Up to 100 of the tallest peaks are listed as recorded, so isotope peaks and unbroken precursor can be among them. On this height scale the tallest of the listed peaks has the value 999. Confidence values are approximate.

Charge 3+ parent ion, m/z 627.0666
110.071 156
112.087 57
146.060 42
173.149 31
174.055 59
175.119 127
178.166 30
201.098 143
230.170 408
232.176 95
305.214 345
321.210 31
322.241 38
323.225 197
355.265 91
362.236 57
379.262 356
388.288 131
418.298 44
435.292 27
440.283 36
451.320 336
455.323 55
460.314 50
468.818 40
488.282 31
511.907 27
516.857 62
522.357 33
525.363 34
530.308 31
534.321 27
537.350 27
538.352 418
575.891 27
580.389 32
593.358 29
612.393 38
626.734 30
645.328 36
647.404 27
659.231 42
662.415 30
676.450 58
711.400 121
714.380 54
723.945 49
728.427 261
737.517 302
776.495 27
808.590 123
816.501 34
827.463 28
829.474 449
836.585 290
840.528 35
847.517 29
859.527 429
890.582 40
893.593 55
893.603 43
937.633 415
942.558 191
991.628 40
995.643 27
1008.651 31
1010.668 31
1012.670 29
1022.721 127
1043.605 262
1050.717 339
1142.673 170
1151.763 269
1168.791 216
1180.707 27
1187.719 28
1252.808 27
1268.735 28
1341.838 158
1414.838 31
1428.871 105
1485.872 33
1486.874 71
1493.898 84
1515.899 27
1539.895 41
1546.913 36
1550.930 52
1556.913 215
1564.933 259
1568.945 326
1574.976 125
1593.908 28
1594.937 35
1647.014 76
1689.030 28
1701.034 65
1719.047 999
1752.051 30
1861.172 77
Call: (+304.21)-K(+304.21)VTITW(+3.99)SK(+304.21)
Estimated confidence: probable
Competing matches: n/a
Formula: C68[13C]21H150N14[15N]6O22
Explained intensity: 42%
Protein match: Titin (Ttn, A2ASS6)
Position in protein: 4560-4567
Protein's organism: Mus musculus
Residues the ladder does not order: none
Fragment ions: 305.214 (cleaved tag), 451.320 (y1), 460.314 (b3-H2O 2+), 516.857 (b4-H2O 2+), 538.352 (y2), 662.415 (b6-H2O 2+), 711.400 (y3-NH3), 728.427 (y3), 737.517 (b1), 808.590 (a2), 829.474 (y4), 836.585 (b2), 937.633 (b3), 942.558 (y5), 1022.721 (a4), 1043.605 (y6), 1050.717 (b4), 1142.673 (y7), 1151.763 (b5), 1341.838 (b6), 1428.871 (b7)

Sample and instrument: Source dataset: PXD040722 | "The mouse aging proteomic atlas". Origin (species): Mus musculus. Recorded for this sample: strain: C57BL/6J; genotype: wild type; mixed in run: ages 6, 15, 24 and 30 months. Enzyme used for proteolysis: trypsin. Instrument of acquisition: Orbitrap Fusion Lumos.